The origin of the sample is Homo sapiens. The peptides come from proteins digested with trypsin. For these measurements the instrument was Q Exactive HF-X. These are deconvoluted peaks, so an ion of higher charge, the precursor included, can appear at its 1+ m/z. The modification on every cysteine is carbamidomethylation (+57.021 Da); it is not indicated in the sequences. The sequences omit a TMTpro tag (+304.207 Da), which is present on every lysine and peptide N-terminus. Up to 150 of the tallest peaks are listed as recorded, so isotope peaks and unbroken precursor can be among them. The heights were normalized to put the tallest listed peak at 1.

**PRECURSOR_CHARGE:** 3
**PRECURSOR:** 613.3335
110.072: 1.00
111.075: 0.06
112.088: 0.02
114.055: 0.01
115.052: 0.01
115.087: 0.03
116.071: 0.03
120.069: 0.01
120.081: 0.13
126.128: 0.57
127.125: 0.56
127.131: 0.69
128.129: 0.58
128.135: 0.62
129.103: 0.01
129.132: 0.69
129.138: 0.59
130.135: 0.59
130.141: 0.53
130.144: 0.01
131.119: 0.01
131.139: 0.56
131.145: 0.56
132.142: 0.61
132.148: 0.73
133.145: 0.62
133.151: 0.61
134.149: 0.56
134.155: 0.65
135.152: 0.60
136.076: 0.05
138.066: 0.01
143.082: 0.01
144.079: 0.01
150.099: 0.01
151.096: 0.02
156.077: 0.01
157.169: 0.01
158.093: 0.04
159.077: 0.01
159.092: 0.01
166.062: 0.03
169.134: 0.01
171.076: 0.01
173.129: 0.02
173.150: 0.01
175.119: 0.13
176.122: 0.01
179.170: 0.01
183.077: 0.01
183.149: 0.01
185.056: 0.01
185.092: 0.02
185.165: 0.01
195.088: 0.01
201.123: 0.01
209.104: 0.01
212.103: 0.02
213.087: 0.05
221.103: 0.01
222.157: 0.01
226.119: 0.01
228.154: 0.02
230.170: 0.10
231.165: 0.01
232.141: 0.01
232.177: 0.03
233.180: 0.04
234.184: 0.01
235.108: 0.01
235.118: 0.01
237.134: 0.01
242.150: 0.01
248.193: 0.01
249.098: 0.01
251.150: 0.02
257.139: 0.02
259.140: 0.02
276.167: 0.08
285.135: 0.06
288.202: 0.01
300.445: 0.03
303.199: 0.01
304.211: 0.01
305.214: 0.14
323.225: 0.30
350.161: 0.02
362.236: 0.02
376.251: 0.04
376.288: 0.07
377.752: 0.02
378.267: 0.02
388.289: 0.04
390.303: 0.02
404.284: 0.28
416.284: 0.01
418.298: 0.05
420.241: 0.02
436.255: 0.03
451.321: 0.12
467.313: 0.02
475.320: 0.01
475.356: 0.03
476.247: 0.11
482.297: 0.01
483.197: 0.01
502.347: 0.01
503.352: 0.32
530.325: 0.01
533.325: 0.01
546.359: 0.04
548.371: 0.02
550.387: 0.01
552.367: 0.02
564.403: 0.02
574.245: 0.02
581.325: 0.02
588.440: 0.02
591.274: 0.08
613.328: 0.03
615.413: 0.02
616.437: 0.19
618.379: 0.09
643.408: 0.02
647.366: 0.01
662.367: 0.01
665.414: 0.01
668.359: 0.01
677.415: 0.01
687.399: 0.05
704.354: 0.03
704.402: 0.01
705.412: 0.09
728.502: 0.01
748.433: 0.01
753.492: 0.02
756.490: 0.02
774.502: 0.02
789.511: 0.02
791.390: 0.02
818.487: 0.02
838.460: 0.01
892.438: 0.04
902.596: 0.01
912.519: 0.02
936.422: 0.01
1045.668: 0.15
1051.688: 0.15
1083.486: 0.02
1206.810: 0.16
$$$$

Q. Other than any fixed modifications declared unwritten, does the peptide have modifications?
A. No reportable modification.

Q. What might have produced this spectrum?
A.
1. VVDSLQTSLDAETR 99%

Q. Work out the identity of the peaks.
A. {"112.088": "imm. R-17", "126.128": "tag reporter", "127.125": "tag reporter", "127.131": "tag reporter", "128.129": "tag reporter", "128.135": "tag reporter", "129.132": "tag reporter", "129.138": "tag reporter", "130.135": "tag reporter", "130.141": "tag reporter", "130.144": "tag reporter", "131.139": "tag reporter", "131.145": "tag reporter", "132.142": "tag reporter", "132.148": "tag reporter", "133.145": "tag reporter", "133.151": "tag reporter", "134.149": "tag reporter", "134.155": "tag reporter", "135.152": "tag reporter", "158.093": "y1-17", "175.119": "y1", "176.122": "y1+i", "259.140": "y2-17", "276.167": "y2", "305.214": "tag ion", "376.288": "a1", "404.284": "b1", "475.356": "a2", "476.247": "y4", "503.352": "b2", "574.245": "y5-17", "591.274": "y5", "618.379": "b3", "677.415": "a4", "687.399": "b4-18", "704.354": "y6", "705.412": "b4", "791.390": "y7", "892.438": "y8"}

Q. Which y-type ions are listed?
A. y1, y2, y4, y5, y6, y7 and y8.

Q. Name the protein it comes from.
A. Myosin-6 (MYH6, P13533), residues 1595 to 1608 (not unique: other genes encoding it, 1).

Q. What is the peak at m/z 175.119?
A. m/z 175.119 is due to y1, that is, the last residue (R), charge 1+.

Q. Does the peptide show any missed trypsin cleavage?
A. No missed cleavages.